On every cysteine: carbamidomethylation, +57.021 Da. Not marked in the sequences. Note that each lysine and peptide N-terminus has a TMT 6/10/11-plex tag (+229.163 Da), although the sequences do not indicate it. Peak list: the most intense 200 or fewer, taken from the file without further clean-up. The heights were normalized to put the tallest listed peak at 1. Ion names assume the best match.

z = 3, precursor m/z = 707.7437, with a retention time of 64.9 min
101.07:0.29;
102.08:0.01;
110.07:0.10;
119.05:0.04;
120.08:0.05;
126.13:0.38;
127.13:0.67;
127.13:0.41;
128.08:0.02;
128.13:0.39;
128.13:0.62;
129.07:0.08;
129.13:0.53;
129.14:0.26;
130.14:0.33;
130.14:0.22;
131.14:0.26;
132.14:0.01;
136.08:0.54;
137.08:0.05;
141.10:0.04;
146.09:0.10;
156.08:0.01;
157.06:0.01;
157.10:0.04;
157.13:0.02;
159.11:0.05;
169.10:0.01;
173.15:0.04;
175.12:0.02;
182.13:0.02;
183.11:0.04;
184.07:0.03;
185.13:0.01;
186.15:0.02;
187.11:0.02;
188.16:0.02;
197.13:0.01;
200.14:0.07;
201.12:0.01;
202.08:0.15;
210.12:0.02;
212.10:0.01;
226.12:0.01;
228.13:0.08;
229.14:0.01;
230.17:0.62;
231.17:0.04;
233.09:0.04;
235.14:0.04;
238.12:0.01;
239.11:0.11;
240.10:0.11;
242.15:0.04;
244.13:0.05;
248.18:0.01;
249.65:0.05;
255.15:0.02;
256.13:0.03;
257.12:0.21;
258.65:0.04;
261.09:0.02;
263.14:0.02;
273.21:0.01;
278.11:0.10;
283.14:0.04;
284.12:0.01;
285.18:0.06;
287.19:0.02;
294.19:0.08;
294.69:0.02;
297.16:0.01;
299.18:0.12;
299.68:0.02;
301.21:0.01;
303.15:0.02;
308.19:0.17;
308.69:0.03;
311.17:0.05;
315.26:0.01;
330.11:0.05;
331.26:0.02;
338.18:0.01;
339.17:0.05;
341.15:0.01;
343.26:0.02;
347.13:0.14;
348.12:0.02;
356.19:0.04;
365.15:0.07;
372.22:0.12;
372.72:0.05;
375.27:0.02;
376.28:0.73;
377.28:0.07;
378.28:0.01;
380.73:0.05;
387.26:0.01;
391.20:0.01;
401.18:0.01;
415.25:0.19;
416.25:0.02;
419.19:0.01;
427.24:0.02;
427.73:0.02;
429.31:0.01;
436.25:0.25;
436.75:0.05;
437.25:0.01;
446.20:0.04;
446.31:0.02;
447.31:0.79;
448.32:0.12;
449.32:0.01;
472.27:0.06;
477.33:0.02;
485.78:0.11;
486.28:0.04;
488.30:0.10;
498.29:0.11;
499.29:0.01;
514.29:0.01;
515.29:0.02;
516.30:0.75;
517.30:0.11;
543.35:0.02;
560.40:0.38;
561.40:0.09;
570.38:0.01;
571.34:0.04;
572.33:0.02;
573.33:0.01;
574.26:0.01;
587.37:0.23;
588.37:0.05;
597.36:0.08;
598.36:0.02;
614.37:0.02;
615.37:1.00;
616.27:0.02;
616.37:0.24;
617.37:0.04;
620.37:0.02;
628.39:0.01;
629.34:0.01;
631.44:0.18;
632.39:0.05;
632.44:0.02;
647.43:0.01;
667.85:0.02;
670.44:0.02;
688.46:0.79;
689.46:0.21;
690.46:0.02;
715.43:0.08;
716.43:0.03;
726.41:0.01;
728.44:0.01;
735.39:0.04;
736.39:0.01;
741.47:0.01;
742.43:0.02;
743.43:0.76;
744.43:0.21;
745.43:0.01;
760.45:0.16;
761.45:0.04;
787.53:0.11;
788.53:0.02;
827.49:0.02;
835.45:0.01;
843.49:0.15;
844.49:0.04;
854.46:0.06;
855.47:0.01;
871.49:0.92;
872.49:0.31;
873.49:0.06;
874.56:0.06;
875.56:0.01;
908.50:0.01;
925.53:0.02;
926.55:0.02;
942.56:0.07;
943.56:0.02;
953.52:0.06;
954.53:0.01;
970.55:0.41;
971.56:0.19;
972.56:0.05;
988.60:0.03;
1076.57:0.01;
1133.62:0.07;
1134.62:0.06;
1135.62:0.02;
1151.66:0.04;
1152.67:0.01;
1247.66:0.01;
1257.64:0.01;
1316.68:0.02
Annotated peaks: [(101.07, "imm(Q)"), (102.08, "imm(Q) isotope"), (126.13, "tag reporter"), (127.13, "tag reporter"), (127.13, "tag reporter"), (128.13, "tag reporter"), (128.13, "tag reporter"), (129.07, "internal GA"), (129.13, "tag reporter"), (129.14, "tag reporter"), (130.14, "tag reporter"), (130.14, "tag reporter"), (131.14, "tag reporter"), (132.14, "tag reporter isotope"), (136.08, "imm(Y)"), (137.08, "imm(Y) isotope"), (157.10, "internal VG"), (157.13, "internal AL-CO"), (159.11, "internal SV-CO"), (169.10, "internal SV-H2O"), (183.11, "internal TV-H2O"), (184.07, "internal NS-H2O"), (185.13, "internal AL"), (187.11, "internal SV"), (200.14, "internal VQ-CO"), (201.12, "internal TV"), (202.08, "internal NS"), (226.12, "internal SVG-H2O"), (228.13, "internal VQ"), (229.14, "internal VQ isotope"), (230.17, "intact tag"), (231.17, "intact tag isotope"), (235.14, "internal VY-CO"), (242.15, "internal GAL"), (244.13, "internal SVG"), (257.12, "internal QQ"), (263.14, "internal VY"), (278.11, "internal YN"), (287.19, "b1"), (347.13, "internal YNS-H2O"), (356.19, "internal VQQ"), (365.15, "internal YNS"), (376.28, "y1"), (377.28, "y1 isotope"), (378.28, "y1 2nd isotope"), (387.26, "a2"), (391.20, "internal QVY"), (415.25, "b2"), (416.25, "b2 isotope"), (429.31, "y2-H2O"), (447.31, "y2"), (448.32, "y2 isotope"), (449.32, "y2 2nd isotope"), (488.30, "a3"), (498.29, "b3-H2O"), (499.29, "b3-H2O isotope"), (516.30, "b3"), (517.30, "b3 isotope"), (560.40, "y3"), (561.40, "y3 isotope"), (587.37, "a4"), (588.37, "a4 isotope"), (597.36, "b4-H2O"), (598.36, "b4-H2O isotope"), (615.37, "b4"), (616.37, "b4 isotope"), (617.37, "b4 2nd isotope"), (631.44, "y4"), (632.44, "y4 isotope"), (688.46, "y5"), (689.46, "y5 isotope"), (690.46, "y5 2nd isotope"), (715.43, "a5"), (716.43, "a5 isotope"), (726.41, "b5-NH3"), (743.43, "b5"), (744.43, "b5 isotope"), (745.43, "b5 2nd isotope"), (787.53, "y6"), (788.53, "y6 isotope"), (843.49, "a6"), (844.49, "a6 isotope"), (854.46, "b6-NH3"), (855.47, "b6-NH3 isotope"), (871.49, "b6"), (872.49, "b6 isotope"), (873.49, "b6 2nd isotope"), (874.56, "y7"), (875.56, "y7 isotope"), (942.56, "a7"), (943.56, "a7 isotope"), (953.52, "b7-NH3"), (954.53, "b7-NH3 isotope"), (970.55, "b7"), (971.56, "b7 isotope"), (972.56, "b7 2nd isotope"), (988.60, "y8"), (1133.62, "b8"), (1134.62, "b8 isotope"), (1135.62, "b8 2nd isotope"), (1151.66, "y9"), (1247.66, "b9"), (1316.68, "b10-H2O")]
Best hit: GQTVQQVYNSVGALAK
Confidence in the match: high, 99%
Modifications: only the fixed ones; Monoisotopic mass: 2120.1995 Da; Mass error: +4.6 ppm; Explained intensity: 83%; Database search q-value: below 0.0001; Measured neutral mass: 2120.209 Da; Residues the ladder does not order: none

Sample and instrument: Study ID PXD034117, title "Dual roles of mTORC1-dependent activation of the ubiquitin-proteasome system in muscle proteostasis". Sample: Mus musculus. Experimental condition: material: skeletal muscle. The peptides result from digestion with trypsin. Acquisition was done on Q Exactive HF.